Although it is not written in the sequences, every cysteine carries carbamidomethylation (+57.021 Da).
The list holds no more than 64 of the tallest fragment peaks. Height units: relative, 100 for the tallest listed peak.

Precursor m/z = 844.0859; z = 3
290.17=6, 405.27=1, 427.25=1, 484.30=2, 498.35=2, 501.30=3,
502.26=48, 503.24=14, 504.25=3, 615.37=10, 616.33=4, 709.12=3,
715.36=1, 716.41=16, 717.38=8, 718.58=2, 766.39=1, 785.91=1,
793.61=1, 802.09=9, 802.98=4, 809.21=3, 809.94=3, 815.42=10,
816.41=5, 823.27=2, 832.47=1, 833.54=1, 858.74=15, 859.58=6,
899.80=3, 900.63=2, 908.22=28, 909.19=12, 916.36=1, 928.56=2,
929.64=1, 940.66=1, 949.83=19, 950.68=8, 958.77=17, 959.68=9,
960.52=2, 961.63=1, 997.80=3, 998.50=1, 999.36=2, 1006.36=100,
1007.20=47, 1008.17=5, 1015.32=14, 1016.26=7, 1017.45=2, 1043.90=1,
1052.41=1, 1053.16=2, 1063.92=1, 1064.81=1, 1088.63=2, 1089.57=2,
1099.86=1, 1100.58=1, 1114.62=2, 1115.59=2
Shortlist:
1. NAQIASDFLQDNVDALVTIPN(deam)DR, 98%
Chemical formula: C108H172N30O40
Monoisotopic mass: 2529.2347 Da
Precursor mass error: +0.5 ppm
Bonds covered: 9 of 22
From protein: Cell division protein FtsZ (ftsZ, A0AAC9QXG7)
Taxon: Eubacterium limosum
Residues the ladder does not order: N1-L9, D11-V13, D14-A15, P20-N21, D22-R23
Marked peaks:
290.17=6 y2, 405.27=1 ?, 427.25=1 ?, 484.30=2 ?, 498.35=2 ?, 501.30=3 ?,
502.26=48 y4, 503.24=14 y4+i, 504.25=3 ?, 615.37=10 y5, 616.33=4 y5+i, 709.12=3 b13²⁺,
715.36=1 ?, 716.41=16 y6, 717.38=8 y6+i, 718.58=2 ?, 766.39=1 ?, 785.91=1 ?,
793.61=1 ?, 802.09=9 b15²⁺, 802.98=4 ?, 809.21=3 ?, 809.94=3 ?, 815.42=10 y7,
816.41=5 y7+i, 823.27=2 ?, 832.47=1 ?, 833.54=1 ?, 858.74=15 b16²⁺, 859.58=6 ?,
899.80=3 ?, 900.63=2 ?, 908.22=28 b17²⁺, 909.19=12 ?, 916.36=1 ?, 928.56=2 y8,
929.64=1 y8+i, 940.66=1 ?, 949.83=19 ?, 950.68=8 ?, 958.77=17 b18²⁺, 959.68=9 ?,
960.52=2 b9, 961.63=1 b9+i, 997.80=3 ?, 998.50=1 ?, 999.36=2 ?, 1006.36=100 b19-H2O²⁺,
1007.20=47 ?, 1008.17=5 ?, 1015.32=14 b19²⁺, 1016.26=7 ?, 1017.45=2 ?, 1043.90=1 ?,
1052.41=1 ?, 1053.16=2 ?, 1063.92=1 ?, 1064.81=1 ?, 1088.63=2 b10, 1089.57=2 b10+i,
1099.86=1 ?, 1100.58=1 ?, 1114.62=2 ?, 1115.59=2 ?

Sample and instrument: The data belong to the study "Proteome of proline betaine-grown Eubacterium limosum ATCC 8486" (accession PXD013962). The sample comes from Eubacterium limosum. Recorded for this sample: strain: ATCC 8486; material: cells; medium: defined medium with 50 mM proline betaine; treatment: growth substrate proline betaine. enzyme=trypsin. Acquisition was done on Orbitrap Fusion. The fragment scans are low resolution (about ±0.5 m/z).